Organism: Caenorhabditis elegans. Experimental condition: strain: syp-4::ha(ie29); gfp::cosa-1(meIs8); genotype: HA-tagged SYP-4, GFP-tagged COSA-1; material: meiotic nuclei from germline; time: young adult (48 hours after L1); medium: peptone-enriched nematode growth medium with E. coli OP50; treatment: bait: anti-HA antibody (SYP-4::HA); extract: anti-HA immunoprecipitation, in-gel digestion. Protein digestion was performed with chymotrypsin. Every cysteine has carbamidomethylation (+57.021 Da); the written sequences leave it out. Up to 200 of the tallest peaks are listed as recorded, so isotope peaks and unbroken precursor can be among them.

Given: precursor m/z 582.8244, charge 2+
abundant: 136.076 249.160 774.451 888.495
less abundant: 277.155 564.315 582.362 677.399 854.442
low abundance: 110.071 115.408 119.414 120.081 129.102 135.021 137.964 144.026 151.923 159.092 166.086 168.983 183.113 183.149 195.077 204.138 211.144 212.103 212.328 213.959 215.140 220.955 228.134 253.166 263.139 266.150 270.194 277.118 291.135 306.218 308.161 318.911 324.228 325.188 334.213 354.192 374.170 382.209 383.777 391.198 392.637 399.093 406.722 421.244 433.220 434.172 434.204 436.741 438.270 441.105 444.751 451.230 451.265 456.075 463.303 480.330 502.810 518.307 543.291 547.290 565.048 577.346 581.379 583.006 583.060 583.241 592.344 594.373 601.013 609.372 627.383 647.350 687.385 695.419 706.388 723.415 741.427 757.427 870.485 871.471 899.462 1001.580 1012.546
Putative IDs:
- YINPILREF, probability 99%
Calculated monoisotopic mass: 1163.6339 Da; Error: +0.3 ppm; Bond coverage: 7 of 8; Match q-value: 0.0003; From protein: C-CAP/cofactor C-like domain-containing protein (cas-1, Q95YA9); Protein positions: 876-884; Protein's organism: Caenorhabditis elegans; Observed mass: 1163.634 Da; Order taken from the database: R7-E8
Ions assigned:
774.451,y6
249.160,a2
888.495,y7
136.076,imm(Y)
564.315,y4
277.155,b2
677.399,y5
451.230,y3
183.149,int(PI-CO)
871.471,y7-NH3
1001.580,y8
325.188,int(INP)
120.081,imm(F)
211.144,int(PI)
391.198,b3
228.134,int(IN)
166.086,y1
609.372,int(PILRE)
434.204,y3-NH3
212.103,int(NP)
757.427,y6-NH3
480.330,int(PILR)
870.485,y7-H2O
277.118,y2-H2O
433.220,y3-H2O
438.270,int(INPI)
444.751,y7^2
324.228,int(PIL)
374.170,b3-NH3
547.290,y4-NH3
270.194,int(LR)